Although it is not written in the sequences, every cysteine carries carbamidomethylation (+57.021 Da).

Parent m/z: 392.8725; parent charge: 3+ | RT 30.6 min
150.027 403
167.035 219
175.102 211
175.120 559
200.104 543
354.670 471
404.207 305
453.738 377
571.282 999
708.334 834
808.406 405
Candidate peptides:
- AGAAVVHCHVR (confidence 0.99)
Modifications: only the fixed ones
Chemical formula: C49H81N19O13S
Calculated monoisotopic mass: 1175.5982 Da
Precursor error: -2.1 ppm
Cleavages seen: 6 of 10
Species: Ruegeria pomeroyi
Precursor neutral mass: 1175.596 Da
Order not shown by the fragments: A1-A3, C8-V10
Peak labels: [(175.12, "y1"), (200.10, "b3"), (354.67, "y5^2"), (404.21, "y6^2"), (453.74, "y7^2"), (571.28, "y4"), (708.33, "y5")]

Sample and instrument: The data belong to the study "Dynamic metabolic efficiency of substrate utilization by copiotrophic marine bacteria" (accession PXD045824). Organisms in this study: Alteromonas macleodii and Ruegeria pomeroyi DSS-3. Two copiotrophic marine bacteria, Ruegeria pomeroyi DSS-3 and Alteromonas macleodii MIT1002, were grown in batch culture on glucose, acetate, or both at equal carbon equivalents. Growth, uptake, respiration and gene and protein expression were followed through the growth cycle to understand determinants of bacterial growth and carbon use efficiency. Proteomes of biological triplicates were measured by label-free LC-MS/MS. Conditions of this sample: strain: DSS-3; material: cells; medium: acetate. Proteolysis: trypsin. The measurements were made on Orbitrap Fusion.